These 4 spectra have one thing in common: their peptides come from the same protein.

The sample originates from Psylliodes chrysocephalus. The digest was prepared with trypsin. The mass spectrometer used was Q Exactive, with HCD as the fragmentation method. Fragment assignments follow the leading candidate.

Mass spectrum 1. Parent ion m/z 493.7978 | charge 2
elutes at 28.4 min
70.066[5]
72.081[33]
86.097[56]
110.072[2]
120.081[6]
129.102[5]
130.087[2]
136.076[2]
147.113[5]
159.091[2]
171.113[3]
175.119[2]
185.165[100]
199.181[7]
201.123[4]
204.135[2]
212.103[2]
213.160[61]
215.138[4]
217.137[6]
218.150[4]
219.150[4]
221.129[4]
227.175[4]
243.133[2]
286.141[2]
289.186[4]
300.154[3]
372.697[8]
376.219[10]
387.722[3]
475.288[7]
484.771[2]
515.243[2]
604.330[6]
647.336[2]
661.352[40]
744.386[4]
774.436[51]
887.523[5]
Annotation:
ion	m/z
y1	147.113
y2	218.150
y3	289.186
y4	376.219
y5	475.288
y6	604.330
y7	661.352
y8	774.436
y8^2	387.722
y9	887.523
b2	213.160
y1-18	129.102
y1-17	130.087
y2-17	201.123
a2	185.165
internal LG	171.113
internal LL-28	199.181
internal LL	227.175
internal GEV	286.141
internal LGE	300.154
imm V	72.081
imm L/I	86.097
What it could be:
#1 VLLGEVSAAK, probability 99%

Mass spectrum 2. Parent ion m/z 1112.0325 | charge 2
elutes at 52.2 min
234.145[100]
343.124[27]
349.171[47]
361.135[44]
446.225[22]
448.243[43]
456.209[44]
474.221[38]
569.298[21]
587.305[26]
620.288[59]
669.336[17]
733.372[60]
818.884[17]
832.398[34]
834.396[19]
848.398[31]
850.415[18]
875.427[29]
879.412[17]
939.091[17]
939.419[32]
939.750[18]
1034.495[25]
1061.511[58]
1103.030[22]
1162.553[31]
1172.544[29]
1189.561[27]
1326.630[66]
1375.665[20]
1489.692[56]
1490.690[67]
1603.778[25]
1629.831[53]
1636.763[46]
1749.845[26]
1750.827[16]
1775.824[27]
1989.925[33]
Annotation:
ion	m/z
y2	234.145
y3	349.171
y4	448.243
y6	620.288
y7	733.372
y8	848.398
y11	1061.511
y12	1189.561
y13	1326.630
y14	1489.692
y15	1636.763
y15^2	818.884
y16	1749.845
y16^2	875.427
b4	361.135
b5	474.221
b6	587.305
b9	1034.495
b10	1162.553
b13	1375.665
b14	1490.690
b15	1603.778
b17	1775.824
b19	1989.925
y12-17	1172.544
b4-18	343.124
b5-18	456.209
b6-18	569.298
a5	446.225
p-18^2	1103.030
What it could be:
#1 SGDTILFYHQGGVDIGDVDSK, probability 99%

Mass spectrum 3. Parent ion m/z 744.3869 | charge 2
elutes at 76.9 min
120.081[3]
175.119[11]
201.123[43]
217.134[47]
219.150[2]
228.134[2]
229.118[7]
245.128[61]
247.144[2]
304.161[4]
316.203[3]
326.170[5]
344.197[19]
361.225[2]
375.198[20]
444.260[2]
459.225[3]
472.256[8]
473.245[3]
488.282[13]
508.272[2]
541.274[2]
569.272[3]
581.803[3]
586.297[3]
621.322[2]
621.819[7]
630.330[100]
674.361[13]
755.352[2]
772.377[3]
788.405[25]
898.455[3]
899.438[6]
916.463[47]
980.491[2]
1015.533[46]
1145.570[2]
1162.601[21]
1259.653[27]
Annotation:
ion	m/z
y1	175.119
y2	304.161
y3	375.198
y4	488.282
y5	674.361
y6	788.405
y7	916.463
y8	1015.533
y8^2	508.272
y9	1162.601
y9^2	581.803
y10	1259.653
y10^2	630.330
b2	229.118
b3	326.170
y7-18	898.455
y7-17	899.438
y9-17	1145.570
y10-18^2	621.322
y10-17^2	621.819
a2	201.123
internal PF-28	217.134
internal FV-28	219.150
internal VQ	228.134
internal PF	245.128
internal FV	247.144
internal PFV	344.197
internal PFVQ	472.256
internal PFVQN	586.297
internal PFVQNW	772.377
imm F	120.081
What it could be:
#1 DIPFVQNWIAER, probability 99%

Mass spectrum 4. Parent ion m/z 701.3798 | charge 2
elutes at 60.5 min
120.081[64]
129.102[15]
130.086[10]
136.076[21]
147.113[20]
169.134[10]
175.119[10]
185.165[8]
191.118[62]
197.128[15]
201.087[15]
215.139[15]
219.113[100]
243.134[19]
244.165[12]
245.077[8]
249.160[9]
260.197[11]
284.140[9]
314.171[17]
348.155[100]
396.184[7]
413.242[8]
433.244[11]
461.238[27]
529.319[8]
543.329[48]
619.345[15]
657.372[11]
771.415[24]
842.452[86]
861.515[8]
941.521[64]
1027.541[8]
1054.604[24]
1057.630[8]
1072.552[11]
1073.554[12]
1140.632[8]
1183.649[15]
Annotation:
ion	m/z
y1	147.113
y2	260.197
y4	543.329
y5	657.372
y6	771.415
y7	842.452
y8	941.521
y9	1054.604
y10	1183.649
b2	219.113
b3	348.155
b4	461.238
y1-18	129.102
y1-17	130.086
a2	191.118
a4	433.244
internal AE	201.087
internal EL-28	215.139
internal EL	243.134
internal PW	284.140
internal AEL	314.171
internal AELV	413.242
imm F	120.081
What it could be:
#1 FAELVANNPWLK, probability 99%

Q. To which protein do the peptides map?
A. ATP-citrate synthase (PSYICH_LOCUS3022, A0A9P0CK62).

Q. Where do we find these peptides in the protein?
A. FAELVANNPWLK (39-50), DIPFVQNWIAER (76-87), SGDTILFYHQGGVDIGDVDSK (127-147), VLLGEVSAAK (167-176).

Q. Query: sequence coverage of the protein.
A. 55 of the 1101 residues, or 5%.